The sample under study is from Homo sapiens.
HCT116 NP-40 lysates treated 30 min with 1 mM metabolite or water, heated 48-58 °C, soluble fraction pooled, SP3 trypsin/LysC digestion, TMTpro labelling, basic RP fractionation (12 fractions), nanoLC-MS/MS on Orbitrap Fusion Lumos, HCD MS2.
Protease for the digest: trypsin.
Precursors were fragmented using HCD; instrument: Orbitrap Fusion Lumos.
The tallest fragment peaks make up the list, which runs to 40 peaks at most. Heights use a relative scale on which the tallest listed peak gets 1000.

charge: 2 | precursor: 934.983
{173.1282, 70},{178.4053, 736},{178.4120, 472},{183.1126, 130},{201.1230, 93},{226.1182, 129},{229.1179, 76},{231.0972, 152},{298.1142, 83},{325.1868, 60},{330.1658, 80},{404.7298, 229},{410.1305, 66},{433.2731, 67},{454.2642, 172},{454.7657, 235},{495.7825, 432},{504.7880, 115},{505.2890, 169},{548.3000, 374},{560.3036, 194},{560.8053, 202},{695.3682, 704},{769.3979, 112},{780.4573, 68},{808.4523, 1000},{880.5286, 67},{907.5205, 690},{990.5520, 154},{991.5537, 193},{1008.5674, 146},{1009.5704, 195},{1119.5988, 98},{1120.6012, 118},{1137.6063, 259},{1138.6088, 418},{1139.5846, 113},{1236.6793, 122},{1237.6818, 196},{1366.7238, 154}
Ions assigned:
433.2731  b2
548.3000  b3
695.3682  b4
808.4523  b5
907.5205  b6
1008.5674  b7
1137.6063  b8
1236.6793  b9
990.5520  b7-H2O
1119.5988  b8-H2O
780.4573  a5
330.1658  int(VTE)
1120.6012  b8-H2O M+1
Candidate: [+304.2071]-GADFLVTEVENGGSLG
Assignment confidence: 99%
Elemental formula: C75[13C]7H130N18[15N]2O29
Monoisotopic mass: 1867.9488 Da
Cleavages seen: 8 of 15
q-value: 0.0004
Protein: Pyruvate kinase PKM (PKM, P14618)
Protein positions: 189-204
Organism: Homo sapiens
Measured neutral mass: 1867.951 Da
Order not fixed by the main ion series: G1-A2, E10-G16